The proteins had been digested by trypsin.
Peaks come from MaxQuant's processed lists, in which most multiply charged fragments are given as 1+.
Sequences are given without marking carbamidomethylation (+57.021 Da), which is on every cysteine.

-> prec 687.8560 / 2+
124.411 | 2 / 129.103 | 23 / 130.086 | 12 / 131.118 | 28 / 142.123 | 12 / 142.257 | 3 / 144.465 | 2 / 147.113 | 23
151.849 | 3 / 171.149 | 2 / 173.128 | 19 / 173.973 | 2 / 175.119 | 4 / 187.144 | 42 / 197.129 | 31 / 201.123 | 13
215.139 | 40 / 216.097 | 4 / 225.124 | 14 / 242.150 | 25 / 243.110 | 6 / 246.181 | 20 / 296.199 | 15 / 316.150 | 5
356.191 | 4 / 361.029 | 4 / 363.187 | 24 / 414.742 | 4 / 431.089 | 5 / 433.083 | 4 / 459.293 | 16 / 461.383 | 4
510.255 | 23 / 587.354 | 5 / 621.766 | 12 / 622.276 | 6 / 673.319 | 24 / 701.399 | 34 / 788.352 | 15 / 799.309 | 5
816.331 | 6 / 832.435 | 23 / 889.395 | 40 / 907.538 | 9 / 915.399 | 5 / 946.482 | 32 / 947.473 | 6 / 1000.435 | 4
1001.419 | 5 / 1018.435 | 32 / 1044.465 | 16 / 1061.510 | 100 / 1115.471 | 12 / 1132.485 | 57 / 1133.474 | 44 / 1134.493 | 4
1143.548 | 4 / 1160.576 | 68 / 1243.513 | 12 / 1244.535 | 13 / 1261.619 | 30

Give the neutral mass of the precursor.
The value is 1373.697 Da, the product of (m/z − 1.00728) and 2.

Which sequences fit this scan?
  ITVDNMNQNVVK (confidence 0.99)

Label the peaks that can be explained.
y1-H2O at 129.103; y1-NH3 at 130.086; y1 at 147.113; int. TV-CO at 173.128; a2 at 187.144; b2-H2O at 197.129; int. TV at 201.123; b2 at 215.139; int. NQ at 243.110; y2 at 246.181; b3-H2O at 296.199; int. TVD at 316.150; y4 at 459.293; y5 at 587.354; y6 at 701.399; b7 at 788.352; y7 at 832.435; y8 at 946.482; y9-NH3 at 1044.465; y9 at 1061.510; y10-NH3 at 1143.548; y10 at 1160.576; y11 at 1261.619

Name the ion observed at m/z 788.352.
The ion b7 gives the peak at m/z 788.352; it corresponds to the first 7 residues (ITVDNMN), charge 1+.

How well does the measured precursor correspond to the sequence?
Referenced to the computed m/z of 687.8559, the error is +0.1 ppm.

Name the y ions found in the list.
y1, y2, y4, y5, y6, y7, y8, y9, y10 and y11.

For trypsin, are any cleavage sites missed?
None present.